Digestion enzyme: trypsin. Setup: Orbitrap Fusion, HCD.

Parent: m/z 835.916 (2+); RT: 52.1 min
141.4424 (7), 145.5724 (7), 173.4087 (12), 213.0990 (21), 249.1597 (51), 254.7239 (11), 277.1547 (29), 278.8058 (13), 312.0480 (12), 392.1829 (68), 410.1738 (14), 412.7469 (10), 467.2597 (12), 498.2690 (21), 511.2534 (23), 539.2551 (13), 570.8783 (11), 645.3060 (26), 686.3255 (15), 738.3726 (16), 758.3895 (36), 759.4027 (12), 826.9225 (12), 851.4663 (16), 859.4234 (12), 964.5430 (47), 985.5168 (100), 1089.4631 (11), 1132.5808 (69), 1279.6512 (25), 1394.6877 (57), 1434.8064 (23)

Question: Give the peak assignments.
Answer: 213.0990 [y2], 249.1597 [a2], 277.1547 [b2], 392.1829 [b3], 410.1738 [int(DFF)], 511.2534 [a4], 539.2551 [b4], 645.3060 [y6], 686.3255 [b5], 758.3895 [y7], 826.9225 [precursor-H2O++], 985.5168 [y10], 1132.5808 [y11], 1279.6512 [y12], 1394.6877 [y13]

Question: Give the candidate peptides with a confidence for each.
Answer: YLDFFGGILTTMVGH (99%)

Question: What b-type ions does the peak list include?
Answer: b2, b3, b4 and b5.

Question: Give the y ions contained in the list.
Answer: y2, y6, y7, y10, y11, y12 and y13.

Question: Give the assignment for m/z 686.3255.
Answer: The peak at m/z 686.3255 belongs to b5, i.e. the first 5 residues (YLDFF), charge 1+.

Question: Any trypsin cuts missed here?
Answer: Zero missed sites.